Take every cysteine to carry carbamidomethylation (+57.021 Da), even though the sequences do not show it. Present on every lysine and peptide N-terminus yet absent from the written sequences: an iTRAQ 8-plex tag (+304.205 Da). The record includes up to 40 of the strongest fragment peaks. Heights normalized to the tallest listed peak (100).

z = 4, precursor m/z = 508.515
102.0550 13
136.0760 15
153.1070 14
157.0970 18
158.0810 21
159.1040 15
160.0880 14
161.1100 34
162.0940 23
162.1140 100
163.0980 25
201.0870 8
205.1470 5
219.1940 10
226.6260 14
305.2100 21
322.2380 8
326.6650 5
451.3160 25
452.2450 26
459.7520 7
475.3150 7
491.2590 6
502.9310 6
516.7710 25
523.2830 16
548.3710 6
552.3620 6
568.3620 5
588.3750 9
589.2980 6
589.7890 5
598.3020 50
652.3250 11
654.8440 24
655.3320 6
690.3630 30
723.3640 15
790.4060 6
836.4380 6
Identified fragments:
102.0550  immonium E
136.0760  immonium Y
201.0870  internal AE
305.2100  cleaved tag
451.3160  y1
452.2450  b1
459.7520  y5 2+
516.7710  y6 2+
523.2830  b2
588.3750  y2
589.2980  y7-H2O 2+
589.7890  y7-NH3 2+
598.3020  y7 2+
652.3250  b3
654.8440  y8 2+
690.3630  y9 2+
723.3640  b4
790.4060  y11 2+
836.4380  b5
First choice: M(ox)AEALYNTNDHK
Posterior probability: 0.99
Modified residues: oxidation on M1; Calculated monoisotopic mass: 2030.0352 Da; Cleavages seen: 9 of 11; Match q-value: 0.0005; Protein: Transketolase (PTTT1_LOCUS46362, A0A8J9SVE5); Residues: 151-162; Taxon: Phaeodactylum tricornutum; Measured neutral mass: 2030.031 Da

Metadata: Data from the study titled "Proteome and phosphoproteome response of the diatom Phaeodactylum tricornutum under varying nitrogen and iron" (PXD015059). The sample analysed here came from Phaeodactylum tricornutum. Sample conditions: material: cells. Digestion protease: trypsin. Recorded on LTQ Orbitrap Velos.